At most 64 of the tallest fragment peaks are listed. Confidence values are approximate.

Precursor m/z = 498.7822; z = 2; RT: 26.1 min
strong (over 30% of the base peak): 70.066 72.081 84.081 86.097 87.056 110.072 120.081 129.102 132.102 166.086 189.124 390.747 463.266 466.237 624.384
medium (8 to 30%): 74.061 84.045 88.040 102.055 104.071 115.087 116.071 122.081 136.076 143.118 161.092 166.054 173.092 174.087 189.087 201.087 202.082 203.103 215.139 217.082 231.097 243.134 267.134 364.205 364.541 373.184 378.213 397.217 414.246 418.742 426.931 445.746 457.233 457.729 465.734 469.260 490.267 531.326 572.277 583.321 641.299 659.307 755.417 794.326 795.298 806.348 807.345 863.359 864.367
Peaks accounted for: imm L/I (86.10); y6 (624.38); imm P (70.07); y7^2 (390.75); b3 (373.18); b7^2 (418.74); imm E (102.06); b2 (217.08); b5 (583.32); a2 (189.09); imm E-18 (84.05); p-17^2 (490.27); b8-17^2 (445.75); y2 (161.09); y4-17 (397.22); y4 (414.25)
Plausible peptides:
- SERPLPRAA, high, 95%
Modifications: none
Formula: C42H73N15O13
Calculated mass: 995.5512 Da
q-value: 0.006
Measured neutral mass: 995.550 Da
Order not fixed by the main ion series: S1-E2, P4-L5, P6-R7

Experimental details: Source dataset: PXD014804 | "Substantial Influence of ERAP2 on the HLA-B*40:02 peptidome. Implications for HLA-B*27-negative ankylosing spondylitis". Sample organism: Homo sapiens. Conditions of this sample: strain: HMy2.C1R transfected with HLA-B*40:02; material: B lymphoblastoid cells; extract: HLA class I-bound peptides (W6/32 immunoaffinity, acid elution). The workflow contained no protease digestion step. Instrument: Q Exactive (fragmentation by HCD).